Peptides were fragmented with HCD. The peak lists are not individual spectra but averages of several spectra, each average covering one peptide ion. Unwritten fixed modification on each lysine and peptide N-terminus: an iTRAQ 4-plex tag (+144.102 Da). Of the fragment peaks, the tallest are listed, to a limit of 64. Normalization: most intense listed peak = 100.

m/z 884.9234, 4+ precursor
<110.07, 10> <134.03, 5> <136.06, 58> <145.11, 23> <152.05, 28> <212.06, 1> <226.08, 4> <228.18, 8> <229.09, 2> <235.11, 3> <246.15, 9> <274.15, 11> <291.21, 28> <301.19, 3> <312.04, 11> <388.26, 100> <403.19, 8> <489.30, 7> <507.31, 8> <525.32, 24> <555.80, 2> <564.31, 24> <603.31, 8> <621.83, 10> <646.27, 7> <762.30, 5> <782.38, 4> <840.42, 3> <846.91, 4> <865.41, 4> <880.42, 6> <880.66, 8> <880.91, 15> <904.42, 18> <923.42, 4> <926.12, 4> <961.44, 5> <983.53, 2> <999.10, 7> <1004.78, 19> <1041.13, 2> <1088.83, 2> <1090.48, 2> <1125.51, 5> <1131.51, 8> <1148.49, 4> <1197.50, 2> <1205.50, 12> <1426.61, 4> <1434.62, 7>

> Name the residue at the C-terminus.
K, lysine.

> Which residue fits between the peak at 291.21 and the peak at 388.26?
Subtraction gives 97.05, which matches the residue mass of proline (P) (97.05).

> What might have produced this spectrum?
EENEDEEKKEDNEEDDNKTDHPK
Assignment confidence: 0.99

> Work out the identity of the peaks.
110.07 = imm. H, 145.11 = intact tag, 235.11 = int HP, 246.15 = a(1), 274.15 = b(1), 291.21 = y(1), 388.26 = y(2), 403.19 = b(2), 507.31 = y(3)-H2O, 525.32 = y(3), 555.80 = y(7)-NH3^2, 564.31 = y(7)^2, 603.31 = int DNKT, 621.83 = y(8)^2, 646.27 = b(4), 782.38 = b(9)^2, 846.91 = b(10)^2, 865.41 = y(12)^2, 880.42 = precursor-H2O^4, 880.66 = precursor-NH3^4, 880.91 = precursor-NH3^4 iso1, 904.42 = b(11)^2, 926.12 = y(18)^3, 961.44 = b(12)^2, 1004.78 = b(20)^3, 1090.48 = b(14)^2, 1205.50 = b(16)^2

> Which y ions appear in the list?
y1, y2, y3, y7, y8, y12 and y18.

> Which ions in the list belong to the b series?
b1, b2, b4, b9, b10, b11, b12, b14, b16 and b20.